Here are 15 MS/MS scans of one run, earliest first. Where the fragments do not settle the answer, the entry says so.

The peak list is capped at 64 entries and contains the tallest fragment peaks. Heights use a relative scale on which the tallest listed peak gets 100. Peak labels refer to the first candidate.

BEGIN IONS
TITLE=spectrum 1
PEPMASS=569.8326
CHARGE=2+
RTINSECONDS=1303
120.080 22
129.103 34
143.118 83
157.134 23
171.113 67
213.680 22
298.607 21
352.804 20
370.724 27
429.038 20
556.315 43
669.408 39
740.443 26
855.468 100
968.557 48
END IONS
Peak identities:
556.315 y4
669.408 y5
740.443 y6
370.724 y6++
855.468 y7
968.557 y8
171.113 b2
129.103 y1-H2O
143.118 a2
Call: VAIDAIK[Carbamidomethyl]SHK - possible, 45%; VAIDAIKSH[Carbamidomethyl]K - unlikely, 25%
Same sequence; the site is what is uncertain.
Measured neutral mass: 1137.651 Da

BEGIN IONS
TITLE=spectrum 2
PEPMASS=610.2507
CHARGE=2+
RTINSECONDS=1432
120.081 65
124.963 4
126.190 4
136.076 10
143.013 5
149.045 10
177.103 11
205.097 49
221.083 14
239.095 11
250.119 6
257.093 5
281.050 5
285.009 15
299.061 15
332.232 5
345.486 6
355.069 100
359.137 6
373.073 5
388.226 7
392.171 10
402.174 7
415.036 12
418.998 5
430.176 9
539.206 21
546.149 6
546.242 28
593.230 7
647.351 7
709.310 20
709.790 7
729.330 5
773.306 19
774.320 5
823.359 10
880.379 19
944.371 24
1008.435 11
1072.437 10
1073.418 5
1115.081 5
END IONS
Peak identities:
392.171 y3
539.206 y4
773.306 y6
944.371 y8
1072.437 y10
205.097 b2
546.242 y5-CH4SO
709.310 y6-CH4SO
1008.435 y10-CH4SO
430.176 b5-NH3
593.230 b6-NH3
177.103 a2
120.081 imm F
136.076 imm Y
Call: FGAGNYAM[Oxidation]C[Carbamidomethyl]GR - confident, 99%
PTMs: oxidation on M8 and carbamidomethylation on C9 | Cleavages seen: 6 of 10 | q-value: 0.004 | Taxon: Legionella pneumophila | Measured neutral mass: 1218.487 Da

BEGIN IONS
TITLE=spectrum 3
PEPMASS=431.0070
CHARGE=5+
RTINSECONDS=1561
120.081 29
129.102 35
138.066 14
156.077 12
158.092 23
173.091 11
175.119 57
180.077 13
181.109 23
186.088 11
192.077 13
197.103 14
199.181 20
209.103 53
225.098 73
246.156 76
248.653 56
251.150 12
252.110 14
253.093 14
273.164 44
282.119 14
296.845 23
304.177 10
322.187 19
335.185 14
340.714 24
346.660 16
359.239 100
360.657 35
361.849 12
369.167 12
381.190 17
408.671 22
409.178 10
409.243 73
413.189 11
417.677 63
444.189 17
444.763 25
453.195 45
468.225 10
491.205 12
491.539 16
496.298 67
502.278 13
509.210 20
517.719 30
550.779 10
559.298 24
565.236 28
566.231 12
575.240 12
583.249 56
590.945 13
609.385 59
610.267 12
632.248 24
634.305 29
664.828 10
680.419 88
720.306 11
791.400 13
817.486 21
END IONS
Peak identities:
175.119 y1
246.156 y2
359.239 y3
496.298 y4
248.653 y4++
609.385 y5
680.419 y6
340.714 y6++
817.486 y7
409.243 y7++
273.164 y7+++
444.763 y8++
296.845 y8+++
502.278 y9++
335.185 y9+++
559.298 y10++
590.945 y16+++
225.098 b2
282.119 b3
381.190 b4
468.225 b5
583.249 b6
720.306 b7
360.657 b7++
417.677 b8++
453.195 b9++
517.719 b10++
632.248 b12++
491.205 b14+++
158.092 y1-NH3
550.779 y10-NH3++
565.236 b6-H2O
408.671 b8-H2O++
444.189 b9-H2O++
509.210 b10-NH3++
566.231 b11-NH3++
197.103 a2
181.109 internal-AH-CO
186.088 internal-NA
209.103 internal-AH
251.150 internal-LH
252.110 internal-HN
253.093 internal-DH
322.187 internal-HAL
491.539 b14+++ isotope
Call: HSGVSDHNAENDAHALHLAR - likely, 75%
Measured neutral mass: 2149.999 Da

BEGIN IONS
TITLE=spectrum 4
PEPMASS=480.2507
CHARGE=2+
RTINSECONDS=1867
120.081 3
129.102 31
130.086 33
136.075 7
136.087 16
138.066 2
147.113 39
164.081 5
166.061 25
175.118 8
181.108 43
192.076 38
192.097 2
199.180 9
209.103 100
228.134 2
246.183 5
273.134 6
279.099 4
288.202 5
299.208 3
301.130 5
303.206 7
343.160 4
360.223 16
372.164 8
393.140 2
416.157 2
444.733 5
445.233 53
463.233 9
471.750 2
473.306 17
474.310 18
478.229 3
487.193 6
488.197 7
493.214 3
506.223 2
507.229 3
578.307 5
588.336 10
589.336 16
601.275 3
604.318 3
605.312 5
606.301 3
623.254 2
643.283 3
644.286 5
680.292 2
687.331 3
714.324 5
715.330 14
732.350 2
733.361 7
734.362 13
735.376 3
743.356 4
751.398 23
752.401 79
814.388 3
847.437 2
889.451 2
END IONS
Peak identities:
147.113 y1
246.183 y2
303.206 y3
360.223 y4
473.306 y5
588.336 y6
751.398 y7
444.733 y8++
209.103 b2
372.164 b3
487.193 b4
714.324 b7
129.102 y1-H2O
130.086 y1-NH3
734.362 y7-NH3
181.108 a2
228.134 internal-IGG
273.134 internal-HY-CO
279.099 internal-YD
301.130 internal-HY
343.160 internal-DIGG
416.157 internal-HYD
136.075 imm Y
Call: AHYDIGGVK - confident, 99%
PTMs: none | Cleavages seen: 8 of 8 | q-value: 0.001 | Taxon: Legionella pneumophila | Measured neutral mass: 958.487 Da

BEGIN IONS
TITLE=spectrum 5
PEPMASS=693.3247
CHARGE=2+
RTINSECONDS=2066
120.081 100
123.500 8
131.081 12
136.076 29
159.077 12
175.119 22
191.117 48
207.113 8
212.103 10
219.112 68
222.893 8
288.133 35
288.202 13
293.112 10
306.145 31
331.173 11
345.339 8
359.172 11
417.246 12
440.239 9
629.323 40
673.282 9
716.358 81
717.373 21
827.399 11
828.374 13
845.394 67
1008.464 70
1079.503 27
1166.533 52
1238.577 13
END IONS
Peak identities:
175.119 y1
288.202 y2
417.246 y3
629.323 y5
716.358 y6
845.394 y7
1008.464 y8
1079.503 y9
1166.533 y10
219.112 b2
306.145 b3
828.374 y7-NH3
288.133 b3-H2O
359.172 b4-H2O
191.117 a2
131.081 internal-AS-CO
159.077 internal-AS
293.112 internal-YE
120.081 imm F
136.076 imm Y
Call: FASAYESPDELR at M+1 - confident, 99%
PTMs: none | Cleavages seen: 9 of 11 | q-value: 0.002 | Taxon: Legionella pneumophila | Measured neutral mass: 1384.635 Da (M+1 peak)

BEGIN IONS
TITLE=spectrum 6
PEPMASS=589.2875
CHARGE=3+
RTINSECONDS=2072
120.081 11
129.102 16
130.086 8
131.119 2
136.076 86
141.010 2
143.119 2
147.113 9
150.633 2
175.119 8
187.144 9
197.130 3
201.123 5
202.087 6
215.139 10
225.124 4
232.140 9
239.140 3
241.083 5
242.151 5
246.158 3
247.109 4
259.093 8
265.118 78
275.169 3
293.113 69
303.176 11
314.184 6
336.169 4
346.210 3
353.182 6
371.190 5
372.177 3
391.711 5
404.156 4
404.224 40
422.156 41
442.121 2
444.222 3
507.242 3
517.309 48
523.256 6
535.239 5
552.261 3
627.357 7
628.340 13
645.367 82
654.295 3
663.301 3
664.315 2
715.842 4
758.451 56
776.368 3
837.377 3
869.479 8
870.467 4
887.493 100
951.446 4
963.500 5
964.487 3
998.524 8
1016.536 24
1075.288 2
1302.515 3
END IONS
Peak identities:
147.113 y1
275.169 y3
346.210 y4
645.367 y7
391.711 y8++
715.842 y13++
523.256 y14+++
336.169 b3
837.377 b7
654.295 b11++
129.102 y1-H2O
130.086 y1-NH3
201.123 y2-NH3
627.357 y7-H2O
628.340 y7-NH3
120.081 imm F
Call: [Formyl]-AVHDEKEFHDALAGAK - likely, 80%
Measured neutral mass: 1764.841 Da

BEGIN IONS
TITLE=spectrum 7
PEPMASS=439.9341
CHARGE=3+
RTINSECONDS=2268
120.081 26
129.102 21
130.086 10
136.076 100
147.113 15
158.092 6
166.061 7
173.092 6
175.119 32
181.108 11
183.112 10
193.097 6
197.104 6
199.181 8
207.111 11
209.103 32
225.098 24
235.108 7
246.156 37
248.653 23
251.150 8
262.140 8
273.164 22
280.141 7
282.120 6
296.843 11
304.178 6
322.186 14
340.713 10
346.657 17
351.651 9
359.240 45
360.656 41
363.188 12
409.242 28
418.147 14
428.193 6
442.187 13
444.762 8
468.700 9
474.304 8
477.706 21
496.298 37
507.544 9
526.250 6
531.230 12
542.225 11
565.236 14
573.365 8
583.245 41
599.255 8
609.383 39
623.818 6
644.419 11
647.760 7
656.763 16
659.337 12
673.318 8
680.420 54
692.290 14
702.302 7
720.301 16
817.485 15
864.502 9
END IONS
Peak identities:
147.113 y1
474.304 y4
573.365 y5
644.419 y6
864.502 y8
129.102 y1-H2O
130.086 y1-NH3
136.076 imm Y
Call: QVLLGYAVK[Carbamidomethyl]AAK - possible, 40%
Measured neutral mass: 1316.780 Da

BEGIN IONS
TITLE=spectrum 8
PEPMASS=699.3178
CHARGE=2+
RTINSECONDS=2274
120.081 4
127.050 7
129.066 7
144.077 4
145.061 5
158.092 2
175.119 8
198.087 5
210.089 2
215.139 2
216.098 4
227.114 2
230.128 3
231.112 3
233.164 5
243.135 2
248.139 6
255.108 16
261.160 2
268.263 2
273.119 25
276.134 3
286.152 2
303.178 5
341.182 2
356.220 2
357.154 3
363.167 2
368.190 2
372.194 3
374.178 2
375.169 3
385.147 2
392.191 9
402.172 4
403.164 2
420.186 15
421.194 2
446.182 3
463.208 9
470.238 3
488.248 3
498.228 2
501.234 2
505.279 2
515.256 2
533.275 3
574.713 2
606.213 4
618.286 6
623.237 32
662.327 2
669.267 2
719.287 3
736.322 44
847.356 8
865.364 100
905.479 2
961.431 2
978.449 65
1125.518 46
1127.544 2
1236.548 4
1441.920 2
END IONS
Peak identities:
175.119 y1
303.178 y2
463.208 y3
623.237 y4
736.322 y5
865.364 y6
978.449 y7
1125.518 y8
145.061 b2
273.119 b3
420.186 b4
533.275 b5
158.092 y1-NH3
286.152 y2-NH3
446.182 y3-NH3
606.213 y4-NH3
847.356 y6-H2O
961.431 y7-NH3
1236.548 y9-NH3
618.286 y9-H2O++
127.050 b2-H2O
255.108 b3-H2O
402.172 b4-H2O
403.164 b4-NH3
515.256 b5-H2O
392.191 a4
505.279 a5
198.087 internal-SQ-H2O
215.139 internal-IE-CO
216.098 internal-SQ
233.164 internal-FI-CO
243.135 internal-IE
248.139 internal-QF-CO
261.160 internal-FI
276.134 internal-QF
356.220 internal-IEL
363.167 internal-SQF
120.081 imm F
Call: GSQFIELC[Carbamidomethyl]C[Carbamidomethyl]QR - likely, 75%
Measured neutral mass: 1396.621 Da

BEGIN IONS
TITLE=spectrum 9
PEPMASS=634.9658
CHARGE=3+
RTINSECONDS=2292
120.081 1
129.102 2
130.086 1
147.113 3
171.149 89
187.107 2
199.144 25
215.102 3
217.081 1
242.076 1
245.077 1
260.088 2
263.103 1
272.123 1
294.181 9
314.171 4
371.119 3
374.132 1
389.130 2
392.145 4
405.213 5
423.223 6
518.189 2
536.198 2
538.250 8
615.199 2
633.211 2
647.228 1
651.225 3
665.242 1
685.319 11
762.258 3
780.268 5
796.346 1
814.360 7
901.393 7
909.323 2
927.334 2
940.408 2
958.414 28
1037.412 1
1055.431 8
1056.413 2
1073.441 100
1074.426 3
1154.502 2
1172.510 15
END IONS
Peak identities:
147.113 y1
294.181 y2
423.223 y3
538.250 y4
685.319 y5
814.360 y6
901.393 y7
958.414 y8
1073.441 y9
1172.510 y10
129.102 y1-H2O
130.086 y1-NH3
405.213 y3-H2O
796.346 y6-H2O
940.408 y8-H2O
1055.431 y9-H2O
1056.413 y9-NH3
1154.502 y10-H2O
187.107 internal-VD-CO
215.102 internal-VD
217.081 internal-SE
242.076 internal-DGS-H2O
245.077 internal-DE
260.088 internal-DGS
263.103 internal-FD
272.123 internal-VDG
374.132 internal-EFD-H2O
389.130 internal-DGSE
392.145 internal-EFD
120.081 imm F
Call: EIIARM[Oxidation]VDGSEFDEFK at M+1 - probable, 90%
PTMs: oxidation on M6 | Cleavages seen: 10 of 15 | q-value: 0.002 | Taxon: Legionella pneumophila | Measured neutral mass: 1901.876 Da (M+1 peak)

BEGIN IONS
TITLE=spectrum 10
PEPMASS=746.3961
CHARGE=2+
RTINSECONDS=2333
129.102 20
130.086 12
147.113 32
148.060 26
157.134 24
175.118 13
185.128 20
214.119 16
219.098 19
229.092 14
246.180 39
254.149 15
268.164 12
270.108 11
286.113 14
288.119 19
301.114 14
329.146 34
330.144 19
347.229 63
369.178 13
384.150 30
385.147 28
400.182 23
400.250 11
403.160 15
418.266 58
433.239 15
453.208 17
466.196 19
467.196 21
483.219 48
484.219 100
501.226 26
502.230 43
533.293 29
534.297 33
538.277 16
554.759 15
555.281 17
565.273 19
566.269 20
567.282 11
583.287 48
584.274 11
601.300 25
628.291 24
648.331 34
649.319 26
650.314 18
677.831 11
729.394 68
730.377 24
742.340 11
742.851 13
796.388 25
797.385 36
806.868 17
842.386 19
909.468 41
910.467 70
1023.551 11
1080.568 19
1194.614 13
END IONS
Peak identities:
147.113 y1
433.239 y4
649.319 y6
796.388 y7
909.468 y8
185.128 b2
129.102 y1-H2O
130.086 y1-NH3
453.208 b5-NH3
157.134 a2
Call: IANNGILFSESAQK - probable, 85%
PTMs: none | Cleavages seen: 6 of 13 | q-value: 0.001 | Taxon: Legionella pneumophila | Measured neutral mass: 1490.778 Da

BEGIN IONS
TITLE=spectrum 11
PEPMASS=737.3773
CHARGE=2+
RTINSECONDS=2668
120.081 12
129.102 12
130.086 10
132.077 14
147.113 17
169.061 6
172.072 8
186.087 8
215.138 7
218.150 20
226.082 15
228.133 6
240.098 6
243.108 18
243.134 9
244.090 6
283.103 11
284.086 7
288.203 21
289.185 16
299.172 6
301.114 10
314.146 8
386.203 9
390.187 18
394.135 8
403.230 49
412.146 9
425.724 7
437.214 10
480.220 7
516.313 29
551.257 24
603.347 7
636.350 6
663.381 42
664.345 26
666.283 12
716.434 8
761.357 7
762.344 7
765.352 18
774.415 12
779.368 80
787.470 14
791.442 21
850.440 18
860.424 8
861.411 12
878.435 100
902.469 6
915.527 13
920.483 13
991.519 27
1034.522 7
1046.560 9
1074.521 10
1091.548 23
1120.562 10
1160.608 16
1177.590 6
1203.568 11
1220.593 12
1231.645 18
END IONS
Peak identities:
288.203 y2
403.230 y3
603.347 y5
716.434 y6
787.470 y7
915.527 y8
1046.560 y9
1160.608 y10
1231.645 y11
243.108 b2
314.146 b3
386.203 y3-NH3
226.082 b2-NH3
Call: NQANMQALVTDLR - confident, 99%
PTMs: none | Cleavages seen: 9 of 12 | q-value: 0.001 | Taxon: Legionella pneumophila | Measured neutral mass: 1472.740 Da

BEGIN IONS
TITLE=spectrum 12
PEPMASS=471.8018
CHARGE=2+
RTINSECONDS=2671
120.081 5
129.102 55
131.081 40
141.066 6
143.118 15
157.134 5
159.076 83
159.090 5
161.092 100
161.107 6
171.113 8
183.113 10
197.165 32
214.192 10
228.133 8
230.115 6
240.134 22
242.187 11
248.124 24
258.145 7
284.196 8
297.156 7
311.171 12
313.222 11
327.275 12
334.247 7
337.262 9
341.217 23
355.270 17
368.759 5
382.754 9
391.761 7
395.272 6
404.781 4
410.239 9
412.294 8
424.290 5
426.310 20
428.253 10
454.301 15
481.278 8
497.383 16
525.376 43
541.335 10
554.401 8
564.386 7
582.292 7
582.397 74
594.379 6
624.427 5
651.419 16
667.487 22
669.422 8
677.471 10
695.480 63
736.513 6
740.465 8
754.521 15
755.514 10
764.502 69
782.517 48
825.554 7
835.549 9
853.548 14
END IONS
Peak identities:
161.092 y2
248.124 y3
242.187 b2
355.270 b3
412.294 b4
525.376 b5
582.397 b6
695.480 b7
782.517 b8
391.761 b8++
853.548 b9
230.115 y3-H2O
337.262 b3-H2O
395.272 b4-NH3
564.386 b6-H2O
677.471 b7-H2O
764.502 b8-H2O
382.754 b8-H2O++
835.549 b9-H2O
214.192 a2
327.275 a3
497.383 a5
554.401 a6
667.487 a7
754.521 a8
825.554 a9
131.081 internal-SA-CO
141.066 internal-SA-H2O
143.118 internal-LG-CO
159.076 internal-SA
171.113 internal-LG
228.133 internal-GLG
240.134 internal-GLS-H2O
258.145 internal-GLS
284.196 internal-ILG
341.217 internal-LGLG
Call: KILGLGLSAA - confident, 99%
PTMs: none | Cleavages seen: 8 of 9 | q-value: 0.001 | Taxon: Legionella pneumophila | Measured neutral mass: 941.589 Da

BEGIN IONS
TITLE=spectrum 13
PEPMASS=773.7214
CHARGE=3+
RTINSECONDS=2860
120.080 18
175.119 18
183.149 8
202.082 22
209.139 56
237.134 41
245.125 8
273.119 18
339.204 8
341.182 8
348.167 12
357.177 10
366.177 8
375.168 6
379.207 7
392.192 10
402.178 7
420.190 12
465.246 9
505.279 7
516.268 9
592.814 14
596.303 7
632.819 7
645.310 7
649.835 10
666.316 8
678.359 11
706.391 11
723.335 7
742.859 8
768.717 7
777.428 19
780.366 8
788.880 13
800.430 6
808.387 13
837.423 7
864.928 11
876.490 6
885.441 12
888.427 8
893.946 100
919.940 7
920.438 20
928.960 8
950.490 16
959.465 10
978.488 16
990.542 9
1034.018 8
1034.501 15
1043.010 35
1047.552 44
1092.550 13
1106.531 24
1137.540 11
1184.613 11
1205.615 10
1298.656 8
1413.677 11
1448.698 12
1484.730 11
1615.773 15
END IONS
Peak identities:
175.119 y1
379.207 y3
516.268 y4
645.310 y5
888.427 y7
959.465 y8
1106.531 y9
1205.615 y10
1448.698 y12
788.880 y13++
893.946 y15++
950.490 y16++
202.082 b3
273.119 b4
420.190 b5
780.366 y13-NH3++
885.441 y15-NH3++
402.178 b5-H2O
245.125 a4
392.192 a5
339.204 internal-PLQ
357.177 internal-LQD
120.080 imm F
Call: SGGAFLPLQDQVFADKEHFGR - confident, 99%
PTMs: none | Cleavages seen: 14 of 20 | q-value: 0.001 | Taxon: Legionella pneumophila | Measured neutral mass: 2318.142 Da

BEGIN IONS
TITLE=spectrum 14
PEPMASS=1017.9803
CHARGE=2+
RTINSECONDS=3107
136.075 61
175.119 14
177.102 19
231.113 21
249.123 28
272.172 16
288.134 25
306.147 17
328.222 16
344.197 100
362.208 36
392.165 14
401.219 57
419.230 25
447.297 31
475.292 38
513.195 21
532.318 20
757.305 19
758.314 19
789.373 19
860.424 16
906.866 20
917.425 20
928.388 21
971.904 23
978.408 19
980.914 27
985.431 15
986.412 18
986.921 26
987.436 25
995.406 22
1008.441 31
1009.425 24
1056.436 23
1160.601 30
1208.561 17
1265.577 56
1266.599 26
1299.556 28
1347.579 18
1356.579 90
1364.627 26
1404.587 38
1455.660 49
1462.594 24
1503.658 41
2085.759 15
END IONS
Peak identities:
175.119 y1
392.165 y3
757.305 y6
928.388 y8
1056.436 y10
1347.579 y13
1404.587 y14
1503.658 y15
306.147 b2
419.230 b3
532.318 b4
288.134 b2-H2O
401.219 b3-H2O
177.102 a1
136.075 imm Y
Call: [Carbamidomethyl]-FTIIVGGSFGAGNYAMC[Carbamidomethyl]GR - possible, 60%
Measured neutral mass: 2033.946 Da

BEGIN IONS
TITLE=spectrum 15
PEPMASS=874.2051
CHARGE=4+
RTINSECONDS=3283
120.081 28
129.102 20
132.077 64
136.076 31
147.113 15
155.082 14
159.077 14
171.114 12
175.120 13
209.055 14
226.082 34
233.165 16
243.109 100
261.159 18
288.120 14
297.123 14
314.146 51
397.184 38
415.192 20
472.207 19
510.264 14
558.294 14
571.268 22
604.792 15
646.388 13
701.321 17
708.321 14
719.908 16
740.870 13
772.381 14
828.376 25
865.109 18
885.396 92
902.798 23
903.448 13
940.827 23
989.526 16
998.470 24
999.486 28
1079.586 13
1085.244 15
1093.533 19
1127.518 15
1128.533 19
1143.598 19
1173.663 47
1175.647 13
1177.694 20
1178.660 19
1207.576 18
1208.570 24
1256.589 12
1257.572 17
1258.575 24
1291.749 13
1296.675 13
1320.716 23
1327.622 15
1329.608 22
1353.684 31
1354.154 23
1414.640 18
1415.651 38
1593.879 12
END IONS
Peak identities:
175.120 y1
472.207 y3
571.268 y4
828.376 y7
885.396 y8
998.470 y9
1127.518 y10
1256.589 y11
1327.622 y12
1414.640 y13
243.109 b2
314.146 b3
415.192 b4
226.082 b2-NH3
297.123 b3-NH3
397.184 b4-H2O
510.264 b5-H2O
288.120 internal-TGE
120.081 imm F
1415.651 y13 isotope
Call: NQATIFLGGPPLVKAATGEVISAEELGGAEVHC[Carbamidomethyl]R at M+2 - probable, 90%
PTMs: carbamidomethylation on C33 | Cleavages seen: 13 of 33 | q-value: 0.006 | Taxon: Legionella pneumophila | Measured neutral mass: 3492.791 Da (M+2 peak)

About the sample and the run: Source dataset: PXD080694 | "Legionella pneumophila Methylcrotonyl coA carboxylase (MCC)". The study covers Legionella pneumophila subsp. pneumophila and Legionella pneumophila subsp. pneumophila str. Philadelphia 1. The sample: strain: Philadelphia 1 (ATCC 33152); extract: StrepXT affinity purification, SDS-PAGE gel band. For digestion, trypsin was used. The instrument used was Orbitrap Exploris 240.